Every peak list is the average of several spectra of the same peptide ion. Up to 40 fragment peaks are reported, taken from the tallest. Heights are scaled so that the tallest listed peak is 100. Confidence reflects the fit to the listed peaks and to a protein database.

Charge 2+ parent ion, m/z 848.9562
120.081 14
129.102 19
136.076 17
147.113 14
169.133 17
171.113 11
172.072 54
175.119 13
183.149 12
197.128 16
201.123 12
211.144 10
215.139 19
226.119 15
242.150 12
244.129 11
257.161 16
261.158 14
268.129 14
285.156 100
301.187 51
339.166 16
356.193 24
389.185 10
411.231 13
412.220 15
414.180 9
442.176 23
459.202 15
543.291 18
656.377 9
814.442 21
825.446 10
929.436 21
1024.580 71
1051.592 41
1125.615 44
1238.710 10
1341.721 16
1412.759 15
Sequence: NGLACITPISALNQPGK - 99%
Modified residues: none; Formula: C73H125N21O23S; Calculated monoisotopic mass: 1695.8978 Da; Bonds covered: 10 of 16; Source protein: Succinate dehydrogenase iron-sulfur subunit (sdhB, P07014); Residues: 71-87; Residues whose order the peaks leave open: N1-G2, I6-T7, P8-I9, S10-A11, N13-Q14, P15-G16
Fragment annotation: 147.11: y1, 301.19: y3, 543.29: y5, 656.38: y6, 814.44: y8, 1024.58: y10, 1238.71: y12, 1341.72: y13, 1412.76: y14, 172.07: b2, 285.16: b3, 356.19: b4, 459.20: b5, 129.10: y1-H2O, 411.23: y4-H2O, 412.22: y4-NH3, 268.13: b3-NH3, 339.17: b4-NH3, 442.18: b5-NH3, 257.16: a3, 171.11: internal-GL, 183.15: internal-PI-CO, 197.13: internal-IT-H2O, 201.12: internal-IS, 211.14: internal-PI, 215.14: internal-IT, 226.12: internal-QP, 242.15: internal-GLA, 389.19: internal-ACIT

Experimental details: Sample species: Escherichia coli. How were the ions fragmented? By HCD.